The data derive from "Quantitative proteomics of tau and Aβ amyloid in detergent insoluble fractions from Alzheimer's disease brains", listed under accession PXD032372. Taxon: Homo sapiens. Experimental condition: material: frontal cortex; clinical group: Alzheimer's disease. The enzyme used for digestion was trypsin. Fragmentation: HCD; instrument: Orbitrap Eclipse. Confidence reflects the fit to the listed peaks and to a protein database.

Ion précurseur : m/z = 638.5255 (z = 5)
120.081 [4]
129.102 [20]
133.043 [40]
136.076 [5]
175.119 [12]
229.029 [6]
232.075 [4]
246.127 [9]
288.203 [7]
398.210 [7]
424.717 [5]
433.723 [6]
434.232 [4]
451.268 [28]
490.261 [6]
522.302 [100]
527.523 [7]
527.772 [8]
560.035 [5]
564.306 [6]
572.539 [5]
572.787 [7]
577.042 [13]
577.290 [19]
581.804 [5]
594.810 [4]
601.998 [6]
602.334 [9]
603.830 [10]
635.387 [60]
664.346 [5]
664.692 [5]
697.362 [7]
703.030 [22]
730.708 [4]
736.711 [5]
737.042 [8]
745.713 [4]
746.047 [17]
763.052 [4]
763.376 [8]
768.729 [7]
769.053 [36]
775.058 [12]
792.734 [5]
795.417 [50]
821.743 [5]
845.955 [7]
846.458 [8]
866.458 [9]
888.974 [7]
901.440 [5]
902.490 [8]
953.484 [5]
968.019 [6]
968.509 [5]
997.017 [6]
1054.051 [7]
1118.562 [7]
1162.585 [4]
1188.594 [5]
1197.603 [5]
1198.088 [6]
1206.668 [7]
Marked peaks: 175.12 = y1, 288.20 = y2, 451.27 = y3, 522.30 = y4, 635.39 = y5, 795.42 = y6, 398.21 = y6^2, 866.46 = y7, 953.48 = y8, 664.35 = b6, 433.72 = b8^2, 490.26 = b9^2, 1206.67 = b11, 603.83 = b11^2, 845.96 = b15^2, 564.31 = b15^3, 902.49 = b16^2, 602.00 = b16^3, 968.02 = b17^2, 664.69 = b18^3, 1054.05 = b19^2, 703.03 = b19^3, 1118.56 = b20^2, 746.05 = b20^3, 775.06 = b21^3, 1197.60 = b22^2, 434.23 = y3-NH3, 424.72 = b8-H2O^2, 1188.59 = b22-H2O^2, 232.08 = internal-AC[+57.0215], 133.04 = C(cam) immonium, 136.08 = Y immonium, 602.33 = b16^3 isotope, 846.46 = b15^2 isotope
Peptide call: N[+0.9840]SKPVHTTILNPHIHLMGDESAC[+57.0215]IAYIR [0.85] / NSKPVHTTILN[+0.9840]PHIHLMGDESAC[+57.0215]IAYIR [0.10]
PTMs: deamidation on N1 and carbamidomethylation on C23
Formula: C139H222N40O42S2
Mass error: +0.1 ppm
Bonds covered: 17 of 27
Stretches of unproven order: N1-H6, L10-N11, P12-H15